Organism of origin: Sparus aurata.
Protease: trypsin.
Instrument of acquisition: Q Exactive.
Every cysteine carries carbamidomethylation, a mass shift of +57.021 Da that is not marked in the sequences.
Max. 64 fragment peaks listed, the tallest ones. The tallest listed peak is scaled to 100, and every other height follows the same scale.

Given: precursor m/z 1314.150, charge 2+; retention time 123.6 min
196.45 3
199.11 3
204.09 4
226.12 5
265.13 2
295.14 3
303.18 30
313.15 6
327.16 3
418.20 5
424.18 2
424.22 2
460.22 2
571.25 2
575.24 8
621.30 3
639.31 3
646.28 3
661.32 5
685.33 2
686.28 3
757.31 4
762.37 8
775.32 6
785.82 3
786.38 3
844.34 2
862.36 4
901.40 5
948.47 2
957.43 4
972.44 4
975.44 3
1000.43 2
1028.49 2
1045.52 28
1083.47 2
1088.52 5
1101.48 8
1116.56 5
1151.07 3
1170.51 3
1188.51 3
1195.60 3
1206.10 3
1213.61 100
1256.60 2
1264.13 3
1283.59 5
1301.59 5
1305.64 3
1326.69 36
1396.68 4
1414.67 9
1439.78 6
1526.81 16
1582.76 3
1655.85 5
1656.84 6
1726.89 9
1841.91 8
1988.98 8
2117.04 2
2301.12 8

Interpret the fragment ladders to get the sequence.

A precursor at m/z 1314.150 with charge 2+ means a neutral mass of 2626.285 Da.

The y-ion series, read from the C-terminus, with a start of 19.018 (water plus a proton):
y? 303.18: +284.16 = perhaps Q + R (order unknown)
y? 418.20: +115.02 = D
y? 661.32: +243.12 = perhaps D + K, or G + W, or R + S (order unknown)
y? 762.37: +101.05 = T
y? 948.47: +186.10 = perhaps S + V (order unknown)
y? 1045.52: +97.05 = P
y? 1116.56: +71.04 = A
y? 1213.61: +97.05 = P
y? 1326.69: +113.08 = L/I
y? 1439.78: +113.09 = L/I
y? 1526.81: +87.03 = S
y? 1655.85: +129.04 = E
y? 1726.89: +71.04 = A
y? 1841.91: +115.02 = D
y? 1988.98: +147.07 = F
y? 2117.04: +128.06 = Q
y? 2301.12: +184.08 = perhaps P + S (order unknown)
MH+ minus the last y ion: 326.17 = residues left unassigned

Start at 1.007 (a proton) and follow the b series from the N-terminus:
b2 199.11: +198.10 = perhaps P + T (order unknown)
b3 327.16: +128.05 = Q
b4 424.22: +97.06 = P
b6 639.31: +215.09 = perhaps N + T, or Q + S (order unknown)
b7 786.38: +147.07 = F
b8 901.40: +115.02 = D
b9 972.44: +71.04 = A
b10 1101.48: +129.04 = E
b11 1188.51: +87.03 = S
b12 1301.59: +113.08 = L/I
b13 1414.67: +113.08 = L/I
b15 1582.76: +168.09 = perhaps A + P (order unknown)

b 424.22 plus y 2117.04 differs from the neutral mass plus two protons by 87.04 = S

Together the steps give {198.10}QPSQFDAESLLPAP{186.10}T{243.12}D{284.16}, with each open stretch written as its mass. L stands for leucine or isoleucine, which have the same mass.

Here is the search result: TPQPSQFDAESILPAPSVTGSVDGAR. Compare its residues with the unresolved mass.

198.10: TP, 198.100 by calculation
186.10: SV, 186.100 by calculation
243.12: GSV, 243.122 by calculation
284.16: GAR, 284.160 by calculation
The peptide's calculated mass is 2626.287 Da.

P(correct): 99%
Interpreted peaks:
1213.61  y13
1326.69  y14
303.18  y3
1045.52  y11
1526.81  y16
1726.89  y18
1414.67  b13
1841.91  y19
575.24  int PSQFD
1101.48  b10
762.37  y8
2301.12  y23
1988.98  y20
1439.78  y15
313.15  int QPS
1656.84  y17 isotope
901.40  b8
1116.56  y12
418.20  y4
1283.59  b12-H2O
1301.59  b12
226.12  int PQ
661.32  y7
1655.85  y17
1396.68  b13-H2O
972.44  b9
1151.07  y23++
786.38  b7
639.31  b6
1170.51  b11-H2O
1188.51  b11
1195.60  y13-H2O
646.28  int PSQFDA
621.30  b6-H2O
1305.64  prec-NH3++
295.14  int QPS-H2O
1582.76  b15
327.16  b3
1206.10  y24-H2O++
199.11  b2
460.22  int PSQF
424.22  b4
1083.47  b10-H2O
1028.49  y11-NH3
948.47  y10
685.33  int PQPSQF
2117.04  y21